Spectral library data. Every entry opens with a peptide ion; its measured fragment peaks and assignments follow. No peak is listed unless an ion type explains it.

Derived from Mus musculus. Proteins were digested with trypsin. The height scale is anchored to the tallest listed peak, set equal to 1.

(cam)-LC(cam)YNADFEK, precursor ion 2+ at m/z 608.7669
peak 303.1468 0.10 [a2+]
peak 324.1004 0.06 [int C(cam)Y]
peak 331.1437 0.07 [b2+]
peak 423.2191 0.05 [y3+]
peak 438.1446 0.06 [int C(cam)YN]
peak 521.2212 0.05 [y4-NH3+]
peak 538.2401 0.08 [y4+]
peak 706.3004 0.06 [y6-NH3+]
peak 723.3312 0.54 [y6+]
peak 886.3914 1.00 [y7+]
peak 1028.4019 0.10 [y8-H2O+]
peak 1046.4198 0.84 [y8+]
Confidence: strong